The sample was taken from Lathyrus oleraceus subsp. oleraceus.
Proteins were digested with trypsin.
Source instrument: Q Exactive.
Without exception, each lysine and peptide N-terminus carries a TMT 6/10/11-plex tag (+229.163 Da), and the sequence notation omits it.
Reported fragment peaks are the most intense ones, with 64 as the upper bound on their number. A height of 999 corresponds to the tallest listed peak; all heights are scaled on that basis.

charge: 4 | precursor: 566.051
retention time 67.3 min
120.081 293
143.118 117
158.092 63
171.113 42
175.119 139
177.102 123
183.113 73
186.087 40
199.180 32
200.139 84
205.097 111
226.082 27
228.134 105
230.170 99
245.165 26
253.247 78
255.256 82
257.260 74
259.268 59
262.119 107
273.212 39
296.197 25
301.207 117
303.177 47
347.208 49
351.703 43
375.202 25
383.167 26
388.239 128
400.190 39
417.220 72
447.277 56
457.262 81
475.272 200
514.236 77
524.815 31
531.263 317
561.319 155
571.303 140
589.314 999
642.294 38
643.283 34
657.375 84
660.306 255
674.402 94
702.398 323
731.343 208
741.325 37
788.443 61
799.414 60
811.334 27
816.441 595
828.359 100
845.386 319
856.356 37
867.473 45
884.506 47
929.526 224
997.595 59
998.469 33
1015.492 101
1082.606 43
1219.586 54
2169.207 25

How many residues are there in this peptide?
It contains 19 residues.

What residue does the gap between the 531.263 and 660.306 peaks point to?
They sit 129.043 apart, and that matches glutamate (E) (residue mass 129.043).

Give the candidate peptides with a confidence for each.
ASSNLNLLGFGINAENNQR
Reliability: 99%

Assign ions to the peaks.
b4 at 589.314, b6 at 816.441, b5 at 702.398, y7 at 845.386, y4 at 531.263, Imm-F at 120.081, y5 at 660.306, b7 at 929.526, y6 at 731.343, b3 at 475.272, a4 at 561.319, b4-H2O at 571.303, y1 at 175.119, b2 at 388.239, internal GF-CO at 177.102, internal LG-CO at 143.118, b1 at 301.207, internal GF at 205.097, internal GFG at 262.119, internal NL at 228.134, y9 at 1015.492, y7-NH3 at 828.359, intact tag at 230.170, a5 at 674.402, internal NL-CO at 200.139, b3-H2O at 457.262, y4-NH3 at 514.236, y3 at 417.220, y1-NH3 at 158.092, a6 at 788.443, b6-NH3 at 799.414, a3 at 447.277, y11 at 1219.586, y2 at 303.177, b9-NH3 at 1082.606, internal LG at 171.113, internal NA at 186.087, y3-NH3 at 400.190, a1 at 273.212, y5-H2O at 642.294, y5-NH3 at 643.283, y9-NH3 at 998.469, internal LGFG at 375.202

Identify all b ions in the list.
b1, b2, b3, b4, b5, b6 and b7.